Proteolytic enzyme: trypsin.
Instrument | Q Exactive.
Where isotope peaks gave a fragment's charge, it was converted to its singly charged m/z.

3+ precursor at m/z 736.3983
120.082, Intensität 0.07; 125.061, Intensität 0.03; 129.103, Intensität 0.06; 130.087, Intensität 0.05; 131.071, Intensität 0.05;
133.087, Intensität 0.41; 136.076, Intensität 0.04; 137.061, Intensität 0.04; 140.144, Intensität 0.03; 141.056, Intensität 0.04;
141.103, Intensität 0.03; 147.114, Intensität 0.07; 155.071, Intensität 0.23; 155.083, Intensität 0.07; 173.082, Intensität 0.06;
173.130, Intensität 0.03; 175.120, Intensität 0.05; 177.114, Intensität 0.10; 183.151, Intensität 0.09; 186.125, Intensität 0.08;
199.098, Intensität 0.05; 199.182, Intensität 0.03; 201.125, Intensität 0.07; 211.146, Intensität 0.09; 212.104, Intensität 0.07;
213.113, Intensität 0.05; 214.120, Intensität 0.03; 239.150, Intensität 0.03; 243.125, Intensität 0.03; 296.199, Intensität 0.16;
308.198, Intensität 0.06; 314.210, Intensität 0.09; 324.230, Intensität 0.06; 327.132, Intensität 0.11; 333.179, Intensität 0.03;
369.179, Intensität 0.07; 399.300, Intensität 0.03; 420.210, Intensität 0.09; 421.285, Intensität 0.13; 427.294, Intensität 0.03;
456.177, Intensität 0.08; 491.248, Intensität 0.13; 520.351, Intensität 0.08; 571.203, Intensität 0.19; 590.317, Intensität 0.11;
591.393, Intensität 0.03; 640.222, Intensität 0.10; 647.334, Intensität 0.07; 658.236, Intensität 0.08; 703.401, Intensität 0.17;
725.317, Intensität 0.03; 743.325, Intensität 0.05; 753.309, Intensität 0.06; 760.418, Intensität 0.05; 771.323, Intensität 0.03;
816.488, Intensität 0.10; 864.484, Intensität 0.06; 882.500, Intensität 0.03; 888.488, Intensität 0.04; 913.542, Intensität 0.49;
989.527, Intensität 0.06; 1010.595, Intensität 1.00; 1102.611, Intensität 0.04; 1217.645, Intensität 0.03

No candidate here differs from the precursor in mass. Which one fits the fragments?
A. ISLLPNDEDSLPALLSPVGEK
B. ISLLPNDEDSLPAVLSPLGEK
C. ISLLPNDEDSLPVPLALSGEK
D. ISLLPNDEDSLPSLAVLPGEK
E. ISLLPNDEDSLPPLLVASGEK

Select E (ISLLPNDEDSLPPLLVASGEK).

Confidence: high, 99%
Peaks accounted for: 129.103 y1-H2O, 130.087 y1-NH3, 147.114 y1, 173.130 a2, 183.151 internal LP-CO, 201.125 b2, 211.146 internal LP, 212.104 internal PN, 296.199 b3-H2O, 308.198 internal LPP, 314.210 b3, 324.230 internal LLP, 327.132 internal PND, 333.179 y3, 399.300 a4, 420.210 y4, 421.285 internal LPPL, 427.294 b4, 456.177 internal PNDE, 491.248 y5, 520.351 internal PPLLV, 571.203 internal PNDED, 590.317 y6, 591.393 internal PPLLVA, 658.236 internal PNDEDS, 703.401 y7, 816.488 y8, 913.542 y9, 1010.595 y10